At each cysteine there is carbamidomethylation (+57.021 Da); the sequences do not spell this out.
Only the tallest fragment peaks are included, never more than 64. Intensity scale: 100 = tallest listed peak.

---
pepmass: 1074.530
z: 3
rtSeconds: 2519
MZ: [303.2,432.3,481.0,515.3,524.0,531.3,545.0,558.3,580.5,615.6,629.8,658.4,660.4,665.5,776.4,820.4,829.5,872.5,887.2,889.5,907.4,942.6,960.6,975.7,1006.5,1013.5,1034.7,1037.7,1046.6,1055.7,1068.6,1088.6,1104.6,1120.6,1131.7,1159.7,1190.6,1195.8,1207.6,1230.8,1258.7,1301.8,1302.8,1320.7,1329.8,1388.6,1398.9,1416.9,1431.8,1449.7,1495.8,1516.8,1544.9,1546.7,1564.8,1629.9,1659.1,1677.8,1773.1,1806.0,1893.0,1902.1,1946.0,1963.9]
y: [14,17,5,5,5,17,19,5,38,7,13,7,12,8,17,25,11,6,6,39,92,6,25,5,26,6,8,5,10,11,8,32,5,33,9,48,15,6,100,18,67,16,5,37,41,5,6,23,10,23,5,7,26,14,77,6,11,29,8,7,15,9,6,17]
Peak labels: 303.2 -> y2+; 432.3 -> y3+; 660.4 -> y5+; 820.4 -> y6+; 907.4 -> y7+; 1006.5 -> y8+; 1120.6 -> y9+; 1207.6 -> y10+; 1320.7 -> y11+; 1449.7 -> y12+; 1564.8 -> y13+; 1677.8 -> y14+; 1806.0 -> y15+; 1893.0 -> y16+; 1963.9 -> y17+; 776.4 -> b6+; 889.5 -> b7+; 960.6 -> b8+; 481.0 -> b8++; 1088.6 -> b9+; 545.0 -> b9++; 1159.7 -> b10+; 580.5 -> b10++; 1258.7 -> b11+; 629.8 -> b11++; 1329.8 -> b12+; 665.5 -> b12++; 1416.9 -> b13+; 1544.9 -> b14+; 829.5 -> b15++; 1773.1 -> b16+; 887.2 -> b16++; 1902.1 -> b17+; 1190.6 -> y10-NH3+; 1431.8 -> y12-H2O+; 1546.7 -> y13-H2O+; 1946.0 -> y17-H2O+; 872.5 -> b7-NH3+; 1398.9 -> b13-H2O+; 1230.8 -> a11+; 1301.8 -> a12+; 1516.8 -> a14+; 531.3 -> y4+ or b4-NH3+; 1131.7 -> y20++ or a10+; 1068.6 -> precursor-H2O+++
Best candidate: YLRDVEIAQAVASQIDELSNVSCEVEQR
Reliability: 99%
Chemical formula: C135H221N39O50S
Calculated monoisotopic mass: 3220.5670 Da
Cleavages seen: 20 of 27
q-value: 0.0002
Precursor neutral mass: 3220.568 Da
Order not fixed by the main ion series: Y1-E6, E24-V25, Q27-R28

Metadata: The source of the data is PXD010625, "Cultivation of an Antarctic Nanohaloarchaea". Experimental condition: run type: fraction series; organism: Candidatus Nanohaloarchaeum antarcticus with Halorubrum lacusprofundi (enrichment co-culture); material: cells (whole cell protein extract); extract: SDS-PAGE gel slice, in-gel trypsin digest; fraction: gel slice 52-95 kDa. Cleavage enzyme: trypsin. Instrument used: Orbitrap Fusion Lumos. Fragment m/z values are accurate only to about 0.5.